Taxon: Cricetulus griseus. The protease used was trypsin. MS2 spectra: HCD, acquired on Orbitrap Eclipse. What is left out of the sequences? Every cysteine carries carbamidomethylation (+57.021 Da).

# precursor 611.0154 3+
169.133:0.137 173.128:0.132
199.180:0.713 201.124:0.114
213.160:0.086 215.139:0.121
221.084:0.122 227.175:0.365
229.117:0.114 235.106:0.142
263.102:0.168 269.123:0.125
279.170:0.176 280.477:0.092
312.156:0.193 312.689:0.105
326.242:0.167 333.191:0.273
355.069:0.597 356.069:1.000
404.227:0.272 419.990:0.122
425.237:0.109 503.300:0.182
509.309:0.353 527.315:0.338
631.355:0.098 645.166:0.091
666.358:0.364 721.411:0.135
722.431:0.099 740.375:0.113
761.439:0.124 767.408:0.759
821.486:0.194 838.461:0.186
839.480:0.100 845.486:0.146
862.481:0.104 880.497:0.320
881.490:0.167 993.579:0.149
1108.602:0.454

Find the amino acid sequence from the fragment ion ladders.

The precursor at m/z 611.0154 with charge 3+ has a neutral mass of 1830.024 Da.

y series, C-terminal end first, starting from the mass of water plus a proton (19.018):
y2 333.191: +314.173 = a gap that may be K + W (this step gives no order)
y3 404.227: +71.036 = A
y4 503.300: +99.073 = V
y5 666.358: +163.058 = Y
y6 767.408: +101.050 = T
y7 880.497: +113.089 = L/I
y8 993.579: +113.082 = L/I
y9 1108.602: +115.023 = D
From the last y ion to the intact peptide (MH+): 722.43 = a gap (residues unknown)

b series, reading in from the N-terminus, initial value a proton (1.007):
b2 227.175: +226.168 = a gap consistent with L/I + L/I
b3 326.242: +99.067 = V
b5 527.315: +201.073 = a gap that may be N + S (this step gives no order)
b? 838.461: +311.146 = a gap (residues unknown)

Across the two ladders, b 527.315 to the complement of y 1108.602: 196.12 = a gap that may be P + V (this step gives no order)

Sequence with mass gaps: {226.168}V{201.073}{196.12}DLLTYVA{314.173}. Mass does not tell L from I, so L stands for either.

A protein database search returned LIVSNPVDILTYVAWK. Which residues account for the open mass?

226.168 Da is LI, whose residues add up to 226.168.
201.073 Da is SN, whose residues add up to 201.075.
196.12 Da is PV, whose residues add up to 196.121.
314.173 Da is WK, whose residues add up to 314.174.
Peptide mass: 1830.029 Da (calculated).

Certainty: 0.99
Annotated peaks: 333.191 y2, 404.227 y3, 503.300 y4, 666.358 y5, 767.408 y6, 880.497 y7, 993.579 y8, 1108.602 y9, 227.175 b2, 326.242 b3, 527.315 b5, 838.461 b8, 862.481 y7-H2O, 509.309 b5-H2O, 199.180 a2, 201.124 DI-CO internal, 213.160 IV internal, 215.139 LT internal, 229.117 DI internal, 312.156 PVD internal, 425.237 PVDI internal